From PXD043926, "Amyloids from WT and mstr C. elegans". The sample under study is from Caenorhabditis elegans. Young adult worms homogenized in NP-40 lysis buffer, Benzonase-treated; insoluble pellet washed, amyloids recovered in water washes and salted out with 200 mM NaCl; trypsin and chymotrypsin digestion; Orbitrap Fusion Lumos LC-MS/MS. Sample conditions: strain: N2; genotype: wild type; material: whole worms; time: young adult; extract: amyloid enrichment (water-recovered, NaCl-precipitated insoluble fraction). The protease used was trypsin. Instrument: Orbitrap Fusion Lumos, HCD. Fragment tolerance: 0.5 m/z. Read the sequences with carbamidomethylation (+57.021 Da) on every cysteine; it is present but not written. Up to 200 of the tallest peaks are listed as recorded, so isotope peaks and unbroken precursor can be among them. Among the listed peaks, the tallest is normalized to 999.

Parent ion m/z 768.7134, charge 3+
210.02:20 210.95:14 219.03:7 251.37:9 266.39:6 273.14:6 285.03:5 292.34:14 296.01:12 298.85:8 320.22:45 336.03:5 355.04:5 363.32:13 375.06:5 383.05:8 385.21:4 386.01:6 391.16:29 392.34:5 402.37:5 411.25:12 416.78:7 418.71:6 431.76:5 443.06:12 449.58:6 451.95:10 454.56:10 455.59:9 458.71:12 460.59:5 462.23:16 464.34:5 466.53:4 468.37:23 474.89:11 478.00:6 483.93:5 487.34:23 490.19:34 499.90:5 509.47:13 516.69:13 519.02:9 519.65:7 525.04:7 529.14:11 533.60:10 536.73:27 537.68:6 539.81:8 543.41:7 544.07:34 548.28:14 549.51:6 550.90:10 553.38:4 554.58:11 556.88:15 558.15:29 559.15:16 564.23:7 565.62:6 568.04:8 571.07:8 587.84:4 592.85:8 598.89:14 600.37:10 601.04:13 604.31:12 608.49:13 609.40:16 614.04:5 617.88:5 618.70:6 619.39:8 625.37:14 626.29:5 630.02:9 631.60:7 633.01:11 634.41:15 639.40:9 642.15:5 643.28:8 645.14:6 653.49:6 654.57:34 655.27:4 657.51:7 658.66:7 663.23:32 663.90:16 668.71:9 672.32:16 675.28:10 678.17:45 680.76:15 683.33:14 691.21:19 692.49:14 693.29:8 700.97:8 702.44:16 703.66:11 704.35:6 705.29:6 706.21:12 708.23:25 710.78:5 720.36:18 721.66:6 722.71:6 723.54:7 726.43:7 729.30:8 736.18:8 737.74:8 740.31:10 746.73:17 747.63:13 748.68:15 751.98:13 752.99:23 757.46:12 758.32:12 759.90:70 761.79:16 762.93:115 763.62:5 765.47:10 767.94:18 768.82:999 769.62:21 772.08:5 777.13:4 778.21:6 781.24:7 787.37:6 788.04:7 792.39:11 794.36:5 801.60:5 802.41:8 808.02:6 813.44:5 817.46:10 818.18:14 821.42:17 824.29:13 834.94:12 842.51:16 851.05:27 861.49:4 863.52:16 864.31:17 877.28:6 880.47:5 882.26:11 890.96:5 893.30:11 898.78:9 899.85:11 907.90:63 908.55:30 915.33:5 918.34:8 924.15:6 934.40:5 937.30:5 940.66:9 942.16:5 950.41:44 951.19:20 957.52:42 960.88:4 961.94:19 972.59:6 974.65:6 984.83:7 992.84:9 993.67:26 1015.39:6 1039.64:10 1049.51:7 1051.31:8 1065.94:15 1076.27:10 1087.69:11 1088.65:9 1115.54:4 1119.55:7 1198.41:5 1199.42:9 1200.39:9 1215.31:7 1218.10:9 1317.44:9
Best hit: (pyro)-QAHAVNTKAGKQHSAESWGTGR
Estimated confidence: secure
Calculated monoisotopic mass: 2303.1155 Da
Matched intensity: 17%
Cleavages seen: 11 of 21
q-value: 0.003
Taxon: Caenorhabditis elegans
Precursor neutral mass: 2303.118 Da
Ions assigned: 762.93 [precursor-H2O+++] | 907.90 [y17++] | 678.17 [b13++] | 320.22 [b3] | 950.41 [y9] | 957.52 [y18++] | 490.19 [b5] | 663.23 [y6] | 391.16 [b4] | 851.05 [y16++] | 821.42 [b16++] | 672.32 [y12++] | 609.40 [b12++] | 863.52 [y8] | 608.49 [y11++] | 604.31 [b6] | 792.39 [y7] | 392.34 [b4 iso1]